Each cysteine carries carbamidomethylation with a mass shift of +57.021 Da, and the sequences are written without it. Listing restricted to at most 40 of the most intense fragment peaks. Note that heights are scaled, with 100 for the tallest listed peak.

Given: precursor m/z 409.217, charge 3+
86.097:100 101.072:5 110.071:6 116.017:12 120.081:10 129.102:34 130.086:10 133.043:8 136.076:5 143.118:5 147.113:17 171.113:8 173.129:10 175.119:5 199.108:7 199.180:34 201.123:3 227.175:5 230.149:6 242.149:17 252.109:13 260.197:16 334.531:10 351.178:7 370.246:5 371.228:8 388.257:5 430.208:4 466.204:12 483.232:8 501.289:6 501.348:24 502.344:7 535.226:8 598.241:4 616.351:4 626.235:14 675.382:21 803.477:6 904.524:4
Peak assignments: 147.113 [y1]; 260.197 [y2]; 388.257 [y3]; 252.109 [b2]; 351.178 [b3]; 466.204 [b4]; 626.235 [b5]; 129.102 [y1-H2O]; 130.086 [y1-NH3]; 370.246 [y3-H2O]; 371.228 [y3-NH3]; 598.241 [a5]; 242.149 [internal LQ]; 86.097 [immonium L/I]; 101.072 [immonium Q]; 110.071 [immonium H]; 133.043 [immonium C(cam)]
Putative peptide: NHVDCVLQLK
Match probability: 99%
PTMs: only the fixed ones | Formula: C52H88N16O16S | Calculated monoisotopic mass: 1224.6285 Da | Bond coverage: 7 of 9 | Protein match: Kinase, NEK (GL50803_0016824, A8BFX3) | Protein's organism: Giardia intestinalis | Order taken from the database: N1-H2, V6-L7

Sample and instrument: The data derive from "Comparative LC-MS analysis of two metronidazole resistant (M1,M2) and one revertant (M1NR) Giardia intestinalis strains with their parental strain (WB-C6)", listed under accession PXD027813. Biological source: Giardia lamblia ATCC 50803. Sample details: material: trophozoite cells; medium: TYI-S-33; strain: WB-C6; genotype: parental, metronidazole sensitive. Enzyme: trypsin. The peptide ions were fragmented by HCD; the mass spectrometer was Q Exactive Plus.